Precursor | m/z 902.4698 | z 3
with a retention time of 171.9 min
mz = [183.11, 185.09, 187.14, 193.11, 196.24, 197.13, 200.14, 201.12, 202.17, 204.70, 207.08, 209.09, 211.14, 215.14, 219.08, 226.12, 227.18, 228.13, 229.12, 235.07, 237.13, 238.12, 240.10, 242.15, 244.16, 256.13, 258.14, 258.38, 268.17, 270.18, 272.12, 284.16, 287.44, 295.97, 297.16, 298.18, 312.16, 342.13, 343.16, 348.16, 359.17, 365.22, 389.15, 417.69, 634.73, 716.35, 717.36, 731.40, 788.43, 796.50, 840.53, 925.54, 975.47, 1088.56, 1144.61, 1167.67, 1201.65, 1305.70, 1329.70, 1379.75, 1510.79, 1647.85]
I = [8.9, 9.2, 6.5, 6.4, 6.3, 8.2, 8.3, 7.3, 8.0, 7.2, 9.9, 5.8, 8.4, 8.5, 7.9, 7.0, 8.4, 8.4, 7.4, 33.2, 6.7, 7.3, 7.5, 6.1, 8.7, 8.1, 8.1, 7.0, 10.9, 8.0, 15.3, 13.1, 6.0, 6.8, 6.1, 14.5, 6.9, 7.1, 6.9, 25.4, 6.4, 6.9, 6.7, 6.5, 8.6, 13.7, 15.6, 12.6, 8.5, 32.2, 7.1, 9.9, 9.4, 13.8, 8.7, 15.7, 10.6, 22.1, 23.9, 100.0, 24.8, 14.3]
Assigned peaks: 796.50 [y7]; 925.54 [y8 +E]; 1167.67 [y10 +EI]; 1379.75 [y12 +PD]; 1510.79 [y13 +M]; 1647.85 [y14 +H]; 235.07 [b2 +M(ox)S]; 348.16 [b3 +L]; 284.16 [b3-CH4SO]; 207.08 [a2]; 228.13 [internal AGV]; 242.15 [internal LAG]; 268.17 [internal PVA]; 270.18 [internal VGL]; 272.12 [internal GVD]; 342.13 [internal PDE]; 343.16 [internal AGVD]
What it could be:
1. M(ox)SLAGVDVGLVHMPDEIEPVAIQLR (fairly confident)
Modifications: oxidation on M1; Precursor error: -1.9 ppm; Backbone bonds with an ion: 8 of 24; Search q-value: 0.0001; Protein: AcrB/AcrD/AcrF family protein (CT2047, Q8KAV4); Taxon: Chlorobaculum tepidum; Stretches of unproven order: M1-S2, A4-V11, P14-D15, E16-I17, P19-R25

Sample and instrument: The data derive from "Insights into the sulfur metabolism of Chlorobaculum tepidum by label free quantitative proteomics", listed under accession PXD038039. The sample is from Chlorobaculum tepidum TLS. Sample conditions: material: whole cell lysate; time: 20 hours post incubation. Protease: trypsin. Fragmented using HCD.